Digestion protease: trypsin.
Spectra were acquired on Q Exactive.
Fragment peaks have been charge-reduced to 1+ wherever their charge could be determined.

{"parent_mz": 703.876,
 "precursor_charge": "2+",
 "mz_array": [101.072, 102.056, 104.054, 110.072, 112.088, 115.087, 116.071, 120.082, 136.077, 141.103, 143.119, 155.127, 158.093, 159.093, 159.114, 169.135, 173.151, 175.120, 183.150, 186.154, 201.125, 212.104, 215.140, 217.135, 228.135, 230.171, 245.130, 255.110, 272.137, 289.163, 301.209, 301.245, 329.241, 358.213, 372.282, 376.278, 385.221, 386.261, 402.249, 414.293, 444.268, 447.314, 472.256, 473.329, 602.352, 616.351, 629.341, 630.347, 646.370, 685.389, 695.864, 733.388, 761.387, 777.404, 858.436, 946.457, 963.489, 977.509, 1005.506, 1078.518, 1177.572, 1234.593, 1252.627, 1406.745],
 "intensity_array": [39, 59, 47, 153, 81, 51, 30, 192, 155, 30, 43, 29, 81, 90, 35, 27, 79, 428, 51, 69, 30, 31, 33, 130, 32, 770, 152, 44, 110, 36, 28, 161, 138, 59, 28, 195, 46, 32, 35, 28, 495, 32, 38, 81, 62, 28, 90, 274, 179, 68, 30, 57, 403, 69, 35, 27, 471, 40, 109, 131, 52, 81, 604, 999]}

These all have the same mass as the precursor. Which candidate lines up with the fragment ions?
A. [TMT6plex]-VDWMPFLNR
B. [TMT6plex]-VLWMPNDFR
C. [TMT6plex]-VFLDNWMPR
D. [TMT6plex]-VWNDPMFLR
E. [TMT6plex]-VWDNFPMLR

The answer is A. In terms of matched b and y ions, the counts are 13 for A, 3 for B, 3 for C, 3 for D and 5 for E.

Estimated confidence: very strong, 99%
Peak annotations:
104.054	M immonium
112.088	R-NH3 immonium
120.082	F immonium
158.093	y1-NH3
159.093	W immonium
175.120	y1
217.135	int(PF-CO)
228.135	int(LN)
230.171	cleaved tag
245.130	int(PF)
272.137	y2-NH3
289.163	y2
301.245	a1
329.241	b1
358.213	int(PFL)
385.221	y3-NH3
402.249	y3
444.268	b2
472.256	int(PFLN)
602.352	a3
629.341	y5-NH3
630.347	b3
646.370	y5
733.388	a4
761.387	b4
777.404	y6
858.436	b5
946.457	y7-NH3
963.489	y7
977.509	a6
1005.506	b6
1078.518	y8
1406.745	parent